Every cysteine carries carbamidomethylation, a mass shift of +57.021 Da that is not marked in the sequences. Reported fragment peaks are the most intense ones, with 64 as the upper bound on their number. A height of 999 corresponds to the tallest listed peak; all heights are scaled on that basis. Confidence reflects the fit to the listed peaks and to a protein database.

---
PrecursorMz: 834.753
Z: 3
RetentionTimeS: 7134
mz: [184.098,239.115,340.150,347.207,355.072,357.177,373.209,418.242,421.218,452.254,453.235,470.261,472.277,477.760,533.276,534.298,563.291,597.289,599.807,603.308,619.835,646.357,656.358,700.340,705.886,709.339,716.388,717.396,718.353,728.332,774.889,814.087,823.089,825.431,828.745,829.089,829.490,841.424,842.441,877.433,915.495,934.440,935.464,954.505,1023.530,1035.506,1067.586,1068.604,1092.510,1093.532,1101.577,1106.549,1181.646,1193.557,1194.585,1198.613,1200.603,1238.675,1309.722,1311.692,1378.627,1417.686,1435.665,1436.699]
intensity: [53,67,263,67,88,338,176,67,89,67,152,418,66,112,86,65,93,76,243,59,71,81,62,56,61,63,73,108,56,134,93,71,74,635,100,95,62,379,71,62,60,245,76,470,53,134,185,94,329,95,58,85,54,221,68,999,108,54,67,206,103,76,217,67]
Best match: THQFDVLIIGGGATGTGCALDAATR (99%)
Elemental formula: C106H172N32O36S
Monoisotopic mass: 2501.2333 Da
Intensity explained: 45%
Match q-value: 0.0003
Protein match: Glycerol-3-phosphate dehydrogenase, mitochondrial (GUT2, P32191)
Position in protein: 65-89
Order not shown by the fragments: T1-H2, Q3-V6, A23-R25
Marked peaks:
954.51 → b8
841.42 → b7
1092.51 → y11
934.44 → y9
1193.56 → y12
1435.67 → y16
1067.59 → b9
728.33 → b6
1035.51 → y10
477.76 → b8++
717.40 → y7
1378.63 → y15
828.75 → precursor-H2O+++
829.09 → precursor-NH3+++
774.89 → y17++
421.22 → b7++
533.28 → y5
646.36 → y6
1417.69 → y16-H2O
597.29 → y12++
619.84 → b12++
418.24 → y4
347.21 → y3
239.12 → b2
1309.72 → b13
534.30 → b9++
709.34 → y16-H2O++
877.43 → y8
705.89 → b14++
718.35 → y16++
1181.65 → b11
1238.68 → b12

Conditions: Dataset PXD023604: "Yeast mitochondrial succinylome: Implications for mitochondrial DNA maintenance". The sample was taken from Saccharomyces cerevisiae. Sample details: material: mitochondria (mitoplasts); genotype: wild type; extract: anti-succinyllysine enrichment. Proteins were digested with trypsin. The peptide ions were fragmented by HCD; the mass spectrometer was LTQ Orbitrap Elite.